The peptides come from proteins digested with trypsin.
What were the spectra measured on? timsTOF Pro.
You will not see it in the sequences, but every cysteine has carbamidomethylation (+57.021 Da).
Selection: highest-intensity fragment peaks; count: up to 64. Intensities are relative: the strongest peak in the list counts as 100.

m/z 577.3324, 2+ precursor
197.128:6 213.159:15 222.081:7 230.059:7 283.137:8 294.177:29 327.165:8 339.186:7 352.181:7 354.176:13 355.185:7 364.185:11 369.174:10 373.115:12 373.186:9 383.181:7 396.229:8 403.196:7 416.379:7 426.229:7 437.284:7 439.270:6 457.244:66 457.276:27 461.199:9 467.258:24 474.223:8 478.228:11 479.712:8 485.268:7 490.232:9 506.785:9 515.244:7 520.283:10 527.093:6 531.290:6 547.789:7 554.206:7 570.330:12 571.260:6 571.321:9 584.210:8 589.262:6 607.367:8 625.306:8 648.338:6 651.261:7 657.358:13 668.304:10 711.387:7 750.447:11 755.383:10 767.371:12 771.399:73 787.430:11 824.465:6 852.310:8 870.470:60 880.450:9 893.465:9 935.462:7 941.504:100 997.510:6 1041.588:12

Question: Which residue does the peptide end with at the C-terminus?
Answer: Lysine, K.

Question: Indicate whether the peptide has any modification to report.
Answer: Negative.

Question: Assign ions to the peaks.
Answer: 213.159 b2, 294.177 y2, 364.185 int. SIY, 457.244 y3, 478.228 int. NSIY, 570.330 y4, 657.358 y5, 771.399 y6, 870.470 y7, 941.504 y8

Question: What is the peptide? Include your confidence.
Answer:
#1 LVAVNSIYFK, secure

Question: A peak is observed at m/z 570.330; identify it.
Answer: Peak at m/z 570.330, assigned y4: the last 4 residues (IYFK), charge 1+.

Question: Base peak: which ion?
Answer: At m/z 941.504: y8, corresponding to the last 8 residues (AVNSIYFK), charge 1+.

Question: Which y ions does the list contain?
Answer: y2, y3, y4, y5, y6, y7 and y8.

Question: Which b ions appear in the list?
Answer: b2.